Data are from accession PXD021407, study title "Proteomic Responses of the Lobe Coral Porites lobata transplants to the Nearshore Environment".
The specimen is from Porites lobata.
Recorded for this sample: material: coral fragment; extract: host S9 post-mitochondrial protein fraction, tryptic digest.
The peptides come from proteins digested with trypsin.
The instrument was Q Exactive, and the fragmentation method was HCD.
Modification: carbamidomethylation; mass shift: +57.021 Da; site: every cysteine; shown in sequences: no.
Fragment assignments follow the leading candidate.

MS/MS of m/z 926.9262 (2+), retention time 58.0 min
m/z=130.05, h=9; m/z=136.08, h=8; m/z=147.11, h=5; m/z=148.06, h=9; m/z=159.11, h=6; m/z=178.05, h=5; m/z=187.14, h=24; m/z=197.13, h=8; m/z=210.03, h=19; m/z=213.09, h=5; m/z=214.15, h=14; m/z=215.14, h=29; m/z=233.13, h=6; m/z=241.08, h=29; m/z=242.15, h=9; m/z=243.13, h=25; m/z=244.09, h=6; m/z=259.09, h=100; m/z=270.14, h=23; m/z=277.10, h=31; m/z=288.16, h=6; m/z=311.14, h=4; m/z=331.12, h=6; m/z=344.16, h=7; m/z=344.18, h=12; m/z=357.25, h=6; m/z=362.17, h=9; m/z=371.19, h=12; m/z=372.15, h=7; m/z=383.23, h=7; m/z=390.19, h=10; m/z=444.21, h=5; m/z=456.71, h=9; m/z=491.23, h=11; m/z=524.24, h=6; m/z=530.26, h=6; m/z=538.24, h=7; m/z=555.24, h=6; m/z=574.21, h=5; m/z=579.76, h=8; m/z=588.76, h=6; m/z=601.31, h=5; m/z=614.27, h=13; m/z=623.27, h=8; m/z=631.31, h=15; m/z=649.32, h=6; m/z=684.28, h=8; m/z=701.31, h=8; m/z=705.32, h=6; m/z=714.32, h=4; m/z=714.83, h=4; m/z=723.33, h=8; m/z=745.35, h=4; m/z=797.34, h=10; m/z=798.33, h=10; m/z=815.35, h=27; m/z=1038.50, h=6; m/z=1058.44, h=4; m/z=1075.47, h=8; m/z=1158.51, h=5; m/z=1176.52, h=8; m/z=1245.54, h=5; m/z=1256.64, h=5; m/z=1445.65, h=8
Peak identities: 130.05 y1-H2O | 136.08 Imm-Y | 148.06 y1 | 187.14 internal-TI-CO | 197.13 internal-TI-H2O | 214.15 a2 | 215.14 internal-TI | 242.15 b2 | 243.13 internal-IE | 244.09 internal-DQ | 259.09 y2-H2O | 270.14 internal-TSV-H2O | 277.10 y2 | 288.16 internal-TSV | 331.12 internal-SDQ | 344.16 internal-PYT-H2O | 344.18 internal-TIE | 362.17 internal-PYT | 372.15 internal-QEN | 390.19 y3 | 444.21 b4 | 491.23 y4 | 555.24 b5-NH3 | 649.32 internal-PYTSVT | 684.28 b6-NH3 | 701.31 b6 | 797.34 b7-H2O | 798.33 b7-NH3 | 815.35 b7 | 1038.50 y9 | 1058.44 b9-NH3 | 1075.47 b9 | 1158.51 b10-H2O | 1176.52 b10 | 1245.54 b11-H2O | 1445.65 b13-H2O
Peptide call: QISDQENPYTSVTIEE - 0.99
Molecular formula: C78H121N19O33 | Intensity explained: 69% | Backbone bonds with an ion: 10 of 15 | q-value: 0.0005 | Source protein: Alpha-actinin (PLOB_00047588, A0ABN8PTB9) | Species: Porites lobata | Precursor neutral mass: 1851.838 Da | Termini: one end was not made by the enzyme